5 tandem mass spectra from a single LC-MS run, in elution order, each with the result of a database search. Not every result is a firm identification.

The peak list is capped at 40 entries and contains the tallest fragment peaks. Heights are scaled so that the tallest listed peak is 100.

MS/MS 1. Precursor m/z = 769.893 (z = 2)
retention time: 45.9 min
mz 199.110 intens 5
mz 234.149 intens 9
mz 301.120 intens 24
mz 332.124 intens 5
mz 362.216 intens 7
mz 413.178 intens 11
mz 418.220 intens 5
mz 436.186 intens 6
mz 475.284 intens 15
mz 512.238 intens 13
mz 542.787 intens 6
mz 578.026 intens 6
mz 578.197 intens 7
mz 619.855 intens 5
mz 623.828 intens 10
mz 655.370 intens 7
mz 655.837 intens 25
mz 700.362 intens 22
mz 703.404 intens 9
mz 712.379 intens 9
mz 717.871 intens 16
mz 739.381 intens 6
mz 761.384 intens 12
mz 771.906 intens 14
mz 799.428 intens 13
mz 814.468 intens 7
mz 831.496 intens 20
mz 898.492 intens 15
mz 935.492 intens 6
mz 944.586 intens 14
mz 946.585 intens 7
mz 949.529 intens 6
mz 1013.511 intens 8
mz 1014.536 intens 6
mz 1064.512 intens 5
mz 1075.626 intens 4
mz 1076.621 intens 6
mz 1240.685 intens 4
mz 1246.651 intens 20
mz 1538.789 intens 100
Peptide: DNAYMIKVELQSK, very strong
Matched intensity: 31%
Cleavages seen: 9 of 12
Measured neutral mass: 1537.771 Da
Termini: one end was not made by the enzyme
Matched peaks: 234.149 y2; 475.284 y4; 703.404 y6; 831.496 y7; 944.586 y8; 1075.626 y9; 619.855 y10++; 655.370 y11++; 712.379 y12++; 301.120 b3; 1064.512 b9; 814.468 y7-NH3; 578.197 b5-NH3; 761.384 prec-NH3++; 1076.621 y9 13C

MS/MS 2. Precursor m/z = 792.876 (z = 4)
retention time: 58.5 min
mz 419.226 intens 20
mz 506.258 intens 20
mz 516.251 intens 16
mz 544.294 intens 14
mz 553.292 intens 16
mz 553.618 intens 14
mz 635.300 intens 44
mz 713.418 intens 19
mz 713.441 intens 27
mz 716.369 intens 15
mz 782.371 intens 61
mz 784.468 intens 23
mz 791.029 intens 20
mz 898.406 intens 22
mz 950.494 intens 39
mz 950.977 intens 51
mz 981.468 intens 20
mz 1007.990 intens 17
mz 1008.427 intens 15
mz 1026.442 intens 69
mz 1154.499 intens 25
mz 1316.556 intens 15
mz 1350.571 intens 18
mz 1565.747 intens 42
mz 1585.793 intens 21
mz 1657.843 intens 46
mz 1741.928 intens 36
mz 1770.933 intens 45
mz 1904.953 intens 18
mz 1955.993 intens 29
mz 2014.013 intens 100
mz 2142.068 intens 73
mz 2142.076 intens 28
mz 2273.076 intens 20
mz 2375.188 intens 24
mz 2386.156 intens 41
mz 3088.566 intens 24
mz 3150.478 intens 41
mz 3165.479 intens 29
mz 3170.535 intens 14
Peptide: MRLEKEIETYHNLLEGGQEDFESSGAGK picked at isotope +1, weak; alternatively MRLEKEIETYHN[+0.9840]LLEGGQEDFESSGAGK, very weak; alternatively MRLEKEIETYHNLLEGGQ[+0.9840]EDFESSGAGK, very weak
Measured neutral mass: 3167.475 Da (M+1 peak)
Matched peaks (best match): 419.226 y5; 506.258 y6; 635.300 y7; 782.371 y8; 1026.442 y10; 1154.499 y11; 1657.843 b13; 553.292 b13+++; 1770.933 b14; 950.494 b15++; 2014.013 b17; 2142.068 b18; 2386.156 b20; 1008.427 y10-H2O

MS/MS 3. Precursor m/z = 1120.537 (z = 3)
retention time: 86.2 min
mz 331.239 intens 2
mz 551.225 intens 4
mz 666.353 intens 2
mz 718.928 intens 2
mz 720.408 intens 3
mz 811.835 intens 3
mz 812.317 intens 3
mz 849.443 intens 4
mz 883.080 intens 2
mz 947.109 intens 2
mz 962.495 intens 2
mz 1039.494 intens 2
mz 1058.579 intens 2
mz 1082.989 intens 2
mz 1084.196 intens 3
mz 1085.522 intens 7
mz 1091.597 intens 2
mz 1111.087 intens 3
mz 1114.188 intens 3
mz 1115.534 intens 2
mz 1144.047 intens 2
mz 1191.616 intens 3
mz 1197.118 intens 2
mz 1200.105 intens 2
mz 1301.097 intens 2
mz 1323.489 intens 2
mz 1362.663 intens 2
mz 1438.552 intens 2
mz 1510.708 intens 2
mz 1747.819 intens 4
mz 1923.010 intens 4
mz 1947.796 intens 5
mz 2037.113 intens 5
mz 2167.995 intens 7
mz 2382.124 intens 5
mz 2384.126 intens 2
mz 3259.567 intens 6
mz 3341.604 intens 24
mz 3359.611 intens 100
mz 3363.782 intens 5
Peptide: QVLDNLTMEKSDLEMQYETLQEELM[+15.9949]ALK picked at isotope +1, very weak; alternatively QVLDNLTMEKSDLEMQ[+0.9840]YETLQEELM[+15.9949]ALK, very weak; alternatively QVLDN[+0.9840]LTMEKSDLEMQYETLQEELM[+15.9949]ALK, very weak
Measured neutral mass: 3358.589 Da (M+1 peak)
Matched peaks (best match): 331.239 y3; 720.408 y6; 849.443 y7; 1191.616 y10; 1747.819 b15; 2167.995 b18; 2382.124 b20; 666.353 b6-NH3; 1114.188 prec-H2O+++

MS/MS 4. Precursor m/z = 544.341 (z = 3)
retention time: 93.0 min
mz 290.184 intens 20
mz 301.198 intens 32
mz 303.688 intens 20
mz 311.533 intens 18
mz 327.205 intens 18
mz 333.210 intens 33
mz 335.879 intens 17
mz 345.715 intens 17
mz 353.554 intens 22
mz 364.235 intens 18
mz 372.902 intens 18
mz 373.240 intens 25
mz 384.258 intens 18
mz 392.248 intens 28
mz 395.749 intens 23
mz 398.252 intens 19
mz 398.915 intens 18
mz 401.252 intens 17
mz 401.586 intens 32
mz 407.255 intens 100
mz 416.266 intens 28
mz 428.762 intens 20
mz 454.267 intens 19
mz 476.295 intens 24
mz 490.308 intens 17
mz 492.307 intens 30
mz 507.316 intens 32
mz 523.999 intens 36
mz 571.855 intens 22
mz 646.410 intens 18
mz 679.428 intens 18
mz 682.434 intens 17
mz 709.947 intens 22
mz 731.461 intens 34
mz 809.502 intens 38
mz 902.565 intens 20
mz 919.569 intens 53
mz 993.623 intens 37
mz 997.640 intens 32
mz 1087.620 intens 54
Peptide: none found
Measured neutral mass: 1630.001 Da

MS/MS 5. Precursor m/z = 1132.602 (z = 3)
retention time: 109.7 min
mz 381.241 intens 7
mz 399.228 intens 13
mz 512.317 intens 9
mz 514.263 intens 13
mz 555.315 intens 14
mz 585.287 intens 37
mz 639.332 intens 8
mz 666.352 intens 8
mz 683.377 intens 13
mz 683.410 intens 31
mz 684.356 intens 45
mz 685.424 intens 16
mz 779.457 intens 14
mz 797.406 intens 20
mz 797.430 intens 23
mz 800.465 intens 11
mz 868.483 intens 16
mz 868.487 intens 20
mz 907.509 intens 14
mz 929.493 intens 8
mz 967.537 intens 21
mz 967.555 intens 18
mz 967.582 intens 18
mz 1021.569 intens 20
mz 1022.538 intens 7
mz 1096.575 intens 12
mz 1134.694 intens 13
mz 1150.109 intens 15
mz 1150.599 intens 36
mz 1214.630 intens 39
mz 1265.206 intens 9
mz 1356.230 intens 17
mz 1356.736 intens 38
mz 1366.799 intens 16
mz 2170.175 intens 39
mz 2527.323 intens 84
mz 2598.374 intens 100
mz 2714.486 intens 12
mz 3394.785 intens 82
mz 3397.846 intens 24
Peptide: QVM[+15.9949]TLSGQGYTATALTLRDARLALTEDLNTR, weak
Measured neutral mass: 3394.784 Da
Matched peaks: 929.493 y16++; 1021.569 y18++

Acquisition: Species in the dataset: Saccharomyces cerevisiae and Escherichia coli str. K-12 substr. W3110. Ball-mill lysis, acetone or methanol/chloroform protein extraction, click-chemistry biotin tagging, enrichment on amino acid-blocked streptavidin beads with DTT elution, FASP tryptic digestion; nanoLC timsTOF Pro in PASEF mode. Recorded for this sample: material: biogas reactor cell suspension; treatment: ethanol with azidohomoalanine; time: 24 h; extract: newly synthesised protein eluate (amino acid-blocked streptavidin beads). The proteins were cleaved with trypsin. Spectra from Bruker Daltonics timsTOF series.